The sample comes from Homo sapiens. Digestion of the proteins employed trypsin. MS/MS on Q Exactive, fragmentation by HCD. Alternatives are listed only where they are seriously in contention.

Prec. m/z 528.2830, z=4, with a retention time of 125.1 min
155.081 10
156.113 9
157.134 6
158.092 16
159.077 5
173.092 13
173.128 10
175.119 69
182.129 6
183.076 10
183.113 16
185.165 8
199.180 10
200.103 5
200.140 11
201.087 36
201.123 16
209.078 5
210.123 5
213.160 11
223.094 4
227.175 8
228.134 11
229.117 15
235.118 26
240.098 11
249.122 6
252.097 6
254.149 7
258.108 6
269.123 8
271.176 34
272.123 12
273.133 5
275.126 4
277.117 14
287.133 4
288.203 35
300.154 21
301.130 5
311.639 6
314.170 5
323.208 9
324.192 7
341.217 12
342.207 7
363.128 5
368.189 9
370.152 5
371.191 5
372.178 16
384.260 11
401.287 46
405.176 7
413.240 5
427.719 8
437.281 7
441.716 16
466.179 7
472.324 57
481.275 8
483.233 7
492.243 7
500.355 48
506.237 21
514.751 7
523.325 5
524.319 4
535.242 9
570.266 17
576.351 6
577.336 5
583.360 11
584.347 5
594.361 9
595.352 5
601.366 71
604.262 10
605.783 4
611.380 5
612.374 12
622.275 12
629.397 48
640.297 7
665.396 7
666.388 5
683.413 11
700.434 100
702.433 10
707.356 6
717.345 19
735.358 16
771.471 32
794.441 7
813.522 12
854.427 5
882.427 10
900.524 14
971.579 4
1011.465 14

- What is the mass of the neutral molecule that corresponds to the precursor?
  A neutral mass of 2109.103 Da follows from (m/z − 1.00728) × 4.

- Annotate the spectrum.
    175.119 y1 +R
  288.203 y2 +L
  401.287 y3 +L
  472.324 y4 +A
  601.366 y5 +E
  700.434 y6 +V
  813.522 y7 +I
  971.579 y9 +AS
  235.118 b2 +PH
  372.178 b3 +H
  535.242 b4 +Y
  622.275 b5 +S
  311.639 b5^2+
  735.358 b6 +I
  882.427 b7 +F
  441.716 b7^2+
  1011.465 b8 +E
  506.237 b8^2+
  570.266 b9^2+ +Q
  605.783 b10^2+ +A
  158.092 y1-NH3
  271.176 y2-NH3
  384.260 y3-NH3
  583.360 y5-H2O
  584.347 y5-NH3
  683.413 y6-NH3
  342.207 y6-NH3^2+
  604.262 b5-H2O
  717.345 b6-H2O
  640.297 b11-H2O^2+
  854.427 a7
  159.077 internal AS
  173.092 internal EA-CO
  173.128 internal SI-CO
  183.076 internal EA-H2O
  183.113 internal SI-H2O
  185.165 internal IV-CO
  199.180 internal LL-CO
  200.103 internal QA
  201.087 internal EA
  201.123 internal SI
  213.160 internal IV
  227.175 internal LL
  229.117 internal VE
  240.098 internal EQ-H2O
  249.122 internal FE-CO
  258.108 internal EQ
  269.123 internal QAS-H2O
  273.133 internal HY-CO
  275.126 internal HH
  277.117 internal FE
  287.133 internal QAS
  300.154 internal VEA
  301.130 internal HY
  314.170 internal EAL
  405.176 internal FEQ
  413.240 internal IVEA

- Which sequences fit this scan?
  PHHYSIFEQASIVEALLR, near certain

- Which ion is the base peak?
  The signal at m/z 700.434 corresponds to y6, namely the last 6 residues (VEALLR), charge 1+.